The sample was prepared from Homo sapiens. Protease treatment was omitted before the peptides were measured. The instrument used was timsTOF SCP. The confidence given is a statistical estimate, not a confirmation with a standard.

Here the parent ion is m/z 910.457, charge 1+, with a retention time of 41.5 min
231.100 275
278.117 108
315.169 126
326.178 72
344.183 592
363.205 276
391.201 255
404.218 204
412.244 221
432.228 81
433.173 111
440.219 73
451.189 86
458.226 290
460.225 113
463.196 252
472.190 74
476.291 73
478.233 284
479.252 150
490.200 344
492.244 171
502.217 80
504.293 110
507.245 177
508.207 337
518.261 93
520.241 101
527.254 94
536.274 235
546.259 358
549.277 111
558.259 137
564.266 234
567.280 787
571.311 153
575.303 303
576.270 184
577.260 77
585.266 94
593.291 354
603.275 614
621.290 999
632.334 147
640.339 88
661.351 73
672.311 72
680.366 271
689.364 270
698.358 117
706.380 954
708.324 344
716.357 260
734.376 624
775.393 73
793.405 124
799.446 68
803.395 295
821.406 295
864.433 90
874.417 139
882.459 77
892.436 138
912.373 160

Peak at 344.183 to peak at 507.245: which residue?
gap=163.062; residue=tyrosine (Y); residue mass=163.063

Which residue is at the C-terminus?
It is alanine (A).

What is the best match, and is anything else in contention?
TEIYGGLSA
P(correct): 99%

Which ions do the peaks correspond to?
404.218 = y5, 567.280 = y6 +Y, 680.366 = y7 +I, 231.100 = b2 +TE, 344.183 = b3 +I, 507.245 = b4 +Y, 564.266 = b5 +G, 621.290 = b6 +G, 734.376 = b7 +L, 821.406 = b8 +S, 549.277 = y6-H2O, 546.259 = b5-H2O, 603.275 = b6-H2O, 716.357 = b7-H2O, 803.395 = b8-H2O, 479.252 = a4, 536.274 = a5, 593.291 = a6, 706.380 = a7, 793.405 = a8, 892.436 = precursor-H2O, 278.117 = internal YGG, 315.169 = internal GGLS, 391.201 = internal IYGG

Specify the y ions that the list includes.
y5, y6 and y7.